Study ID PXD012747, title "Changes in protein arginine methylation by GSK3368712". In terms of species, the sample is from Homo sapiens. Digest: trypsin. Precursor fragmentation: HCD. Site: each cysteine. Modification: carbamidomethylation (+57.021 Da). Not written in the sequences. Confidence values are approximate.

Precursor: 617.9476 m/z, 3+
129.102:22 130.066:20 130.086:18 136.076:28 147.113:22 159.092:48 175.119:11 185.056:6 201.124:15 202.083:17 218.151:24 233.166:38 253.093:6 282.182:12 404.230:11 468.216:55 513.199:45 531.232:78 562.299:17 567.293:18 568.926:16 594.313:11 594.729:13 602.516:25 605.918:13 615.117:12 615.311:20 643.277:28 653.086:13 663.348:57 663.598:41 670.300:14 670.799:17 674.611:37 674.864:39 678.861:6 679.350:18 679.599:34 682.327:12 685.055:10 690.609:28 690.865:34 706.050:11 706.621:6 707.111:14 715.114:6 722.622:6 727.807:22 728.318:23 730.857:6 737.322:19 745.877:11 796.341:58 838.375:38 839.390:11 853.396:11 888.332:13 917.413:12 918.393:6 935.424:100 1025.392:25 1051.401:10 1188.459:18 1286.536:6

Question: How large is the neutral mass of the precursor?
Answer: Subtract 1.00728 from the m/z and multiply the result by 3: 1850.821 Da.

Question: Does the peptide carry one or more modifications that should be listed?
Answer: No modification to report.

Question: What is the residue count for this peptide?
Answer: Number of residues: 15.

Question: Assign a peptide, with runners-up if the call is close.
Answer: FLHDDRDDGVDYWAK (0.99)

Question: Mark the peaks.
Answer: 129.102 = y1-18 | 130.086 = y1-17 | 136.076 = imm Y | 147.113 = y1 | 159.092 = imm W | 201.124 = y2-17 | 218.151 = y2 | 233.166 = a2 | 404.230 = y3 | 468.216 = y8-18^2+ | 531.232 = y13^3+ | 567.293 = y4 | 568.926 = y14^3+ | 643.277 = b11^2+ | 670.300 = y11^2+ | 670.799 = y11^2+ isotope | 682.327 = y5 | 727.807 = y12^2+ | 796.341 = y13^2+ | 935.424 = y8-18